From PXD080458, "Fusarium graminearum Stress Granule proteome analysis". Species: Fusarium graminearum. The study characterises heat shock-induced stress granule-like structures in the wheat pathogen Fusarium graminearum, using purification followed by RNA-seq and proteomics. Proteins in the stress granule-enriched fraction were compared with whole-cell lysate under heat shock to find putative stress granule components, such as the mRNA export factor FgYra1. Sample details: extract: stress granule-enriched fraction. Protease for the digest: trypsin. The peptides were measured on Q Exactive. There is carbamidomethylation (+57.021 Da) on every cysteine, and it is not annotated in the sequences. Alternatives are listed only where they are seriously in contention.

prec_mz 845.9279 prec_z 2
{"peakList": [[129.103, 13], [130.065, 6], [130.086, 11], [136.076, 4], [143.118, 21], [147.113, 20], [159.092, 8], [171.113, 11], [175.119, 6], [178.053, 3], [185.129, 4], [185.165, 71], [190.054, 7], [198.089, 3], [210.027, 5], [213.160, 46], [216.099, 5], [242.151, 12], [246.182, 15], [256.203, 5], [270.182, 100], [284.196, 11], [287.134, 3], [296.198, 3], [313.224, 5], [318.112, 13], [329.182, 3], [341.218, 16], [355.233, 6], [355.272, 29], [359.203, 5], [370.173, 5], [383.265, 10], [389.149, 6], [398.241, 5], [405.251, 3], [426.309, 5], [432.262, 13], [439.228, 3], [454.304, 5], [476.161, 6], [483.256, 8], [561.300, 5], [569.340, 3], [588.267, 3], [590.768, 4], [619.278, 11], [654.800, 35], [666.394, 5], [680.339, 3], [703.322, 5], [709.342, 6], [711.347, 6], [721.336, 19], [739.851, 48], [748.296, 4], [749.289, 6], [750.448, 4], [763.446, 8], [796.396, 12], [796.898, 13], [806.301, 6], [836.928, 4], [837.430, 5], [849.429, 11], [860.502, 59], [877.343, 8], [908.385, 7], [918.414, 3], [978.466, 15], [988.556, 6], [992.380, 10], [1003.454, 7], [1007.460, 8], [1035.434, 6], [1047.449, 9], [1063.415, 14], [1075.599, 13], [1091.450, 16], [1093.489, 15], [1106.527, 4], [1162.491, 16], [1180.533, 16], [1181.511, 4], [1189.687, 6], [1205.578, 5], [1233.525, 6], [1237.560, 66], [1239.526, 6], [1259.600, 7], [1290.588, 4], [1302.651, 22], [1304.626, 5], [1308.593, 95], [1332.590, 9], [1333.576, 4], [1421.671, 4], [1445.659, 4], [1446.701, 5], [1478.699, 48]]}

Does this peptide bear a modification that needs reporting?
None.

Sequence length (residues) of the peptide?
15 residues in total.

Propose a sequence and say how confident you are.
* VIGIAGSDEKCEWVK, 0.99

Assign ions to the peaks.
129.10 y1-H2O+, 130.09 y1-NH3+, 143.12 int. IG-CO, 147.11 y1+, 159.09 immonium W, 171.11 int. IG, 185.13 int. IA, 185.17 a2+, 198.09 int. AGS-H2O, 213.16 b2+, 216.10 int. AGS, 242.15 int. GIA, 246.18 y2+, 270.18 b3+, 284.20 int. IGI, 329.18 int. IAGS, 355.23 int. IGIA, 355.27 a4+, 383.27 b4+, 426.31 a5+, 432.26 y3+, 454.30 b5+, 476.16 int. CEW, 561.30 y4+, 590.77 y9++, 619.28 y10++, 654.80 y11++, 703.32 y5-H2O+, 711.35 y12++, 721.34 y5+, 739.85 y13++, 796.40 y14++, 796.90 y14++ 13C, 836.93 prec-H2O++, 837.43 prec-H2O++ 13C, 849.43 y6+, 978.47 y7+, 1093.49 y8+, 1180.53 y9+, 1237.56 y10+, 1259.60 b12+, 1290.59 y11-H2O+, 1308.59 y11+, 1421.67 y12+, 1478.70 y13+

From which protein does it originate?
Dehydrogenase FUB6 (FUG_LOCUS211466, A0A2H3GU77, Gibberella zeae), residues 190 to 204.

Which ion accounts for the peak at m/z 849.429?
m/z 849.429 is assigned as y6+, that is, the last 6 residues (KCEWVK), charge 1+.

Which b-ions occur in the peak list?
b2, b3, b4, b5 and b12.

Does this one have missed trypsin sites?
n = 1; after K10.